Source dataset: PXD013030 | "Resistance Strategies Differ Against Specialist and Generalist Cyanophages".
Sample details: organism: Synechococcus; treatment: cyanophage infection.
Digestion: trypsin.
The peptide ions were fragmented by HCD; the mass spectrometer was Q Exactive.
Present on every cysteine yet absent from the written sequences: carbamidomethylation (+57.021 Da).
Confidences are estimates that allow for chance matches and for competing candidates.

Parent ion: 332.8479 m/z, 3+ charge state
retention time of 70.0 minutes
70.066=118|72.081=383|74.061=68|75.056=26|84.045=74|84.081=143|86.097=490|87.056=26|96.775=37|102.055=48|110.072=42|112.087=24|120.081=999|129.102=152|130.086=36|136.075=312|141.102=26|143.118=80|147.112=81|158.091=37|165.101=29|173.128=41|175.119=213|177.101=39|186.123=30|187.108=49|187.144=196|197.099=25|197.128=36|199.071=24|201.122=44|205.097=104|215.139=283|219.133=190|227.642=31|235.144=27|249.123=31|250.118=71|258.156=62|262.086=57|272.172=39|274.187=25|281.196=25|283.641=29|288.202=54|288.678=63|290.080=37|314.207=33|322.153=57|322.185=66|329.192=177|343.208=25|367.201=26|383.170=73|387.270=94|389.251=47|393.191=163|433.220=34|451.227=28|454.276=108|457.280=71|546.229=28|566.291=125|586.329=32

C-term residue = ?
The residue is arginine (R).

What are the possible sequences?
GKLTGFAM[+15.9949]R
Probability: 0.95

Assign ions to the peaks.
[(74.061, "imm T"), (84.081, "imm K-17"), (86.097, "imm L/I"), (112.087, "imm R-17"), (120.081, "imm F"), (141.102, "b3-18^2"), (158.091, "y1-17"), (165.101, "y3-64^2"), (175.119, "y1"), (186.123, "b2"), (197.099, "y3^2"), (258.156, "y2-64"), (281.196, "b3-18"), (322.153, "y2"), (329.192, "b7-18^2"), (393.191, "y3"), (457.280, "b5"), (586.329, "b6-18")]

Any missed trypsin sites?
Missed cleavages: 1; C-terminal to K2.

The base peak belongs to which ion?
The ion at m/z 120.081 is imm F, corresponding to the immonium ion of phenylalanine.

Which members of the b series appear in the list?
b2 and b5.

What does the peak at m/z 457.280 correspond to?
For m/z 457.280, the assignment is b5: the first 5 residues (GKLTG), charge 1+.